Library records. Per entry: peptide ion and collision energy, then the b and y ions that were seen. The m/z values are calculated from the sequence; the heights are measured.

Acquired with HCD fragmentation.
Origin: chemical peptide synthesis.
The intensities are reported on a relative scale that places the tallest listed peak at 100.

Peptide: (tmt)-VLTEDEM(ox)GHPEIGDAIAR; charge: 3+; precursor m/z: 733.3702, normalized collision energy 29
-----
175.119 ... 8 (y1)
246.156 ... 1 (y2)
329.239 ... 6 (b1)
430.277 ... 18 (y4)
442.323 ... 5 (b2)
471.256 ... 11 (y9^2+)
539.786 ... 3 (y10^2+)
543.370 ... 3 (b3)
545.304 ... 1 (y5)
568.296 ... 1 (y11^2+)
602.326 ... 11 (y6)
629.303 ... 14 (b9^2+)
641.814 ... 2 (y12^2+)
672.413 ... 6 (b4)
715.410 ... 13 (y7)
742.350 ... 3 (b11^2+)
787.440 ... 17 (b5)
798.892 ... 2 (b12^2+)
844.452 ... 7 (y8)
878.894 ... 1 (y16^2+)
884.917 ... 6 (b14^2+)
916.482 ... 14 (b6)
920.435 ... 4 (b15^2+)
935.436 ... 2 (y17^2+)
941.505 ... 100 (y9)
976.977 ... 1 (b16^2+)
1012.496 ... 2 (b17^2+)
1063.518 ... 6 (b7)
1078.564 ... 2 (y10)
1120.539 ... 14 (b8)
1135.585 ... 3 (y11)
1257.598 ... 3 (b9)
-----

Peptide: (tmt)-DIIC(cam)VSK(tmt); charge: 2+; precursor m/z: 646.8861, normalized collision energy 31
-----
345.197 ... 87 (b1)
376.276 ... 27 (y1)
458.281 ... 82 (b2)
463.308 ... 57 (y2)
562.376 ... 36 (y3)
571.365 ... 82 (b3)
722.407 ... 100 (y4)
731.396 ... 42 (b4)
830.464 ... 39 (b5)
835.491 ... 76 (y5)
917.496 ... 17 (b6)
948.575 ... 53 (y6)
-----

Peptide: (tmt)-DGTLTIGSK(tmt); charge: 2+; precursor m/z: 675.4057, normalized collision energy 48
-----
317.210 ... 4 (y4^2+)
345.197 ... 79 (b1)
376.276 ... 44 (y1)
402.219 ... 38 (b2)
463.308 ... 21 (y2)
503.266 ... 100 (b3)
520.329 ... 47 (y3)
616.350 ... 43 (b4)
633.413 ... 20 (y4)
717.398 ... 33 (b5)
734.461 ... 12 (y5)
830.482 ... 6 (b6)
-----

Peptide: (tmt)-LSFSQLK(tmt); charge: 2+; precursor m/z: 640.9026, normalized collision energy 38
-----
343.254 ... 84 (b1)
376.276 ... 100 (y1)
430.286 ... 65 (b2)
489.360 ... 60 (y2)
577.355 ... 40 (b3)
617.418 ... 30 (y3)
664.387 ... 26 (b4)
704.450 ... 73 (y4)
792.445 ... 51 (b5)
851.519 ... 31 (y5)
905.529 ... 36 (b6)
938.551 ... 74 (y6)
-----

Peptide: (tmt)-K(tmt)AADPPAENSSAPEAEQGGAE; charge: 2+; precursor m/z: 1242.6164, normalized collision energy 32
-----
333.140 ... 1 (y4)
461.199 ... 5 (y5)
587.428 ... 5 (b1)
590.242 ... 1 (y6)
658.465 ... 2 (b2)
661.279 ... 2 (y7)
720.398 ... 2 (b10^2+)
729.502 ... 5 (b3)
763.914 ... 3 (b11^2+)
799.433 ... 8 (b12^2+)
844.529 ... 100 (b4)
887.374 ... 19 (y9)
912.481 ... 4 (b14^2+)
947.999 ... 2 (b15^2+)
958.411 ... 3 (y10)
1012.520 ... 3 (b16^2+)
1076.550 ... 2 (b17^2+)
1105.061 ... 1 (b18^2+)
1109.672 ... 1 (b7)
1133.571 ... 1 (b19^2+)
1169.090 ... 1 (b20^2+)
1238.714 ... 2 (b8)
1352.757 ... 1 (b9)
1526.822 ... 1 (b11)
1597.859 ... 4 (b12)
1640.703 ... 4 (y17)
-----

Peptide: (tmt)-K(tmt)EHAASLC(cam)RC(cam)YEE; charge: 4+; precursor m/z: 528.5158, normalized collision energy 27
-----
148.060 ... 40 (y1)
277.103 ... 3 (y2)
285.181 ... 5 (b3^3+)
308.860 ... 12 (b4^3+)
332.539 ... 13 (b5^3+)
358.739 ... 2 (b2^2+)
361.550 ... 10 (b6^3+)
427.268 ... 13 (b3^2+)
462.787 ... 8 (b4^2+)
498.306 ... 10 (b5^2+)
504.622 ... 5 (b9^3+)
541.822 ... 18 (b6^2+)
557.966 ... 17 (b10^3+)
598.364 ... 5 (b7^2+)
612.320 ... 57 (b11^3+)
655.334 ... 100 (b12^3+)
916.329 ... 7 (y6)
1116.445 ... 3 (y8)
-----

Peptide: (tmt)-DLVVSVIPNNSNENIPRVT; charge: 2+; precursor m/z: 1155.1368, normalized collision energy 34
-----
345.197 ... 58 (b1)
458.281 ... 73 (b2)
472.288 ... 29 (y4)
557.350 ... 99 (b3)
585.372 ... 4 (y5)
656.418 ... 66 (b4)
699.415 ... 15 (y6)
743.450 ... 59 (b5)
828.457 ... 2 (y7)
842.518 ... 51 (b6)
942.500 ... 4 (y8)
955.603 ... 63 (b7)
1029.532 ... 5 (y9)
1046.073 ... 7 (b17^2+)
1143.575 ... 4 (y10)
1257.618 ... 4 (y11)
1354.671 ... 100 (y12)
1467.755 ... 24 (y13)
1566.823 ... 10 (y14)
1653.855 ... 25 (y15)
1752.924 ... 17 (y16)
1851.992 ... 6 (y17)
1965.076 ... 3 (y18)
-----

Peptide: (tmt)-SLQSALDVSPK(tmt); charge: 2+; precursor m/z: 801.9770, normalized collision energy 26
-----
317.202 ... 19 (b1)
376.276 ... 10 (y1)
430.286 ... 24 (b2)
473.328 ... 100 (y2)
558.345 ... 31 (b3)
560.361 ... 52 (y3)
645.377 ... 18 (b4)
659.429 ... 78 (y4)
716.414 ... 25 (b5)
774.456 ... 25 (y5)
829.498 ... 26 (b6)
887.540 ... 18 (y6)
944.525 ... 90 (b7)
958.577 ... 12 (y7)
1043.593 ... 32 (b8)
1045.609 ... 24 (y8)
1130.625 ... 44 (b9)
1173.668 ... 11 (y9)
1286.752 ... 8 (y10)
-----

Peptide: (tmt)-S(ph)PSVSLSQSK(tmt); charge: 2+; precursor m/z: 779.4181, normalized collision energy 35
-----
376.276 ... 67 (y1)
397.169 ... 100 (b1)
463.308 ... 36 (y2)
581.337 ... 5 (y9^2+)
591.366 ... 20 (y3)
678.398 ... 55 (y4)
680.322 ... 5 (b4)
791.482 ... 25 (y5)
878.514 ... 44 (y6)
977.583 ... 14 (y7)
1064.615 ... 9 (y8)
1161.668 ... 94 (y9)
-----

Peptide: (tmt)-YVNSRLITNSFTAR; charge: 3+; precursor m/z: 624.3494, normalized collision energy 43
-----
175.119 ... 100 (y1)
246.156 ... 14 (y2)
347.204 ... 13 (y3)
393.234 ... 57 (b1)
425.243 ... 19 (b5^2+)
481.785 ... 5 (b6^2+)
492.302 ... 34 (b2)
494.272 ... 8 (y4)
538.327 ... 6 (b7^2+)
581.304 ... 13 (y5)
606.345 ... 29 (b3)
645.872 ... 16 (b9^2+)
689.388 ... 14 (b10^2+)
693.377 ... 18 (b4)
695.347 ... 17 (y6)
796.395 ... 21 (y7)
848.965 ... 4 (b13^2+)
909.479 ... 9 (y8)
1022.563 ... 10 (y9)
-----

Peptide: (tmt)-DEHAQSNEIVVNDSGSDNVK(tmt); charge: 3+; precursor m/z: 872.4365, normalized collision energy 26
-----
345.197 ... 3 (b1)
376.276 ... 24 (y1)
405.701 ... 4 (b5^2+)
449.217 ... 3 (b6^2+)
468.253 ... 2 (y7^2+)
475.344 ... 5 (y2)
506.238 ... 7 (b7^2+)
525.767 ... 1 (y8^2+)
570.760 ... 97 (b8^2+)
582.788 ... 5 (y9^2+)
589.387 ... 12 (y3)
611.299 ... 3 (b3)
627.302 ... 100 (b9^2+)
632.323 ... 7 (y10^2+)
676.836 ... 96 (b10^2+)
681.857 ... 3 (y11^2+)
682.336 ... 5 (b4)
704.414 ... 8 (y4)
726.370 ... 31 (b11^2+)
738.399 ... 2 (y12^2+)
783.391 ... 10 (b12^2+)
791.446 ... 9 (y5)
810.394 ... 4 (b5)
840.905 ... 20 (b13^2+)
848.468 ... 20 (y6)
884.421 ... 8 (b14^2+)
897.426 ... 2 (b6)
912.932 ... 3 (b15^2+)
935.500 ... 18 (y7)
956.448 ... 2 (b16^2+)
1011.469 ... 1 (b7)
1013.961 ... 3 (b17^2+)
1050.526 ... 13 (y8)
1070.983 ... 3 (b18^2+)
1120.517 ... 3 (b19^2+)
1140.512 ... 3 (b8)
1164.569 ... 25 (y9)
1253.596 ... 4 (b9)
1263.638 ... 17 (y10)
1352.664 ... 4 (b10)
1362.706 ... 8 (y11)
1451.733 ... 2 (b11)
-----

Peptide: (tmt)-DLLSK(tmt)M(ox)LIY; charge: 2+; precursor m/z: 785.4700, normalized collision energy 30
-----
295.165 ... 2 (y2)
345.197 ... 16 (b1)
458.281 ... 10 (b2)
508.331 ... 11 (b5^2+)
571.365 ... 9 (b3)
581.849 ... 15 (b6^2+)
638.391 ... 51 (b7^2+)
658.397 ... 2 (b4)
694.933 ... 100 (b8^2+)
912.543 ... 2 (y5)
999.575 ... 6 (y6)
1112.659 ... 3 (y7)
1225.743 ... 3 (y8)
-----

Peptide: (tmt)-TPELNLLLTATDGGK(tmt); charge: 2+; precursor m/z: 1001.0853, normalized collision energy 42
-----
331.218 ... 53 (b1)
376.276 ... 19 (y1)
433.297 ... 14 (y2)
490.319 ... 100 (y3)
557.313 ... 28 (b3)
605.346 ... 31 (y4)
670.397 ... 13 (b4)
706.393 ... 13 (y5)
777.430 ... 9 (y6)
784.440 ... 35 (b5)
878.478 ... 11 (y7)
897.524 ... 22 (b6)
991.562 ... 7 (y8)
1010.608 ... 13 (b7)
1104.646 ... 4 (y9)
1123.692 ... 3 (b8)
-----

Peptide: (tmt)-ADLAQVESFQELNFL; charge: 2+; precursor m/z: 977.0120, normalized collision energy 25
-----
279.170 ... 21 (y2)
393.213 ... 12 (y3)
416.234 ... 6 (b2)
506.297 ... 9 (y4)
529.318 ... 15 (b3)
600.355 ... 32 (b4)
635.340 ... 6 (y5)
728.414 ... 65 (b5)
827.482 ... 85 (b6)
956.525 ... 100 (b7)
1043.557 ... 53 (b8)
1190.625 ... 50 (b9)
1318.684 ... 47 (b10)
1447.727 ... 35 (b11)
1560.811 ... 26 (b12)
-----